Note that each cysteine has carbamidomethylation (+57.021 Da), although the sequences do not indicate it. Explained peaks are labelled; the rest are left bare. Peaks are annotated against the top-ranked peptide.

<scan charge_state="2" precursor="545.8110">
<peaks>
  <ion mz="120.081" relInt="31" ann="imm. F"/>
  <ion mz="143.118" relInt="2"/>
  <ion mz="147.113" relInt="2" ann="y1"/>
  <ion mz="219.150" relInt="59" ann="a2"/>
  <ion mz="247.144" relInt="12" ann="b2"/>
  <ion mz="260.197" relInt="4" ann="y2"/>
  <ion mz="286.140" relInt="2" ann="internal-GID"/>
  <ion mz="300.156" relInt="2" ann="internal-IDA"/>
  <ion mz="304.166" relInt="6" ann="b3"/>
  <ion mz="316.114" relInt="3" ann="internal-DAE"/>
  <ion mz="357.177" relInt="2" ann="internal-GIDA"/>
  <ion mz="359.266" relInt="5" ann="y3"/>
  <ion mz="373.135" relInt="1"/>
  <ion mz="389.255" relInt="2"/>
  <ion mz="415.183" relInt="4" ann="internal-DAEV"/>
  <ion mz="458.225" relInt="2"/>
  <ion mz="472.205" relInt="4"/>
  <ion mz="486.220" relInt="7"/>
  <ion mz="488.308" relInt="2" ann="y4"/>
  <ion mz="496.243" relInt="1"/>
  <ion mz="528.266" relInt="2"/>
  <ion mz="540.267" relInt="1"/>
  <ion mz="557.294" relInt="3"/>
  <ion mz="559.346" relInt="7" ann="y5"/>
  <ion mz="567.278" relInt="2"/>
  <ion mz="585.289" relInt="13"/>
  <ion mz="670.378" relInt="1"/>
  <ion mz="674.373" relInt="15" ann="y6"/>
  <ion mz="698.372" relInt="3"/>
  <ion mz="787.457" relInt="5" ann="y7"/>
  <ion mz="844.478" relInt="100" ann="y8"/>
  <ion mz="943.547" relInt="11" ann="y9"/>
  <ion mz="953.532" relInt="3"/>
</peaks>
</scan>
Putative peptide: FVGIDAEVIK 0.99
Molecular formula: C51H83N11O15; Calculated mass: 1089.6070 Da; Precursor mass error: +0.4 ppm; Explained intensity: 85%; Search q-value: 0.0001; Precursor neutral mass: 1089.607 Da; Order not fixed by the main ion series: none

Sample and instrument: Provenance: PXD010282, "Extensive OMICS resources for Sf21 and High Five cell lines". Organisms in this study: Spodoptera frugiperda and Trichoplusia ni. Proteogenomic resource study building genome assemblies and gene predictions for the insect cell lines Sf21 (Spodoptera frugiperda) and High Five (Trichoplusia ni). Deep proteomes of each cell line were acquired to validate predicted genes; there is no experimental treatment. Experimental condition: strain: High Five; material: cells; extract: tryptic peptides, high pH reversed-phase prefractionated; method: MaxQuant Andromeda peak list, HCD FTMS. Proteolysis: trypsin. Fragment m/z values are singly charged equivalents where a charge could be assigned, and as recorded otherwise.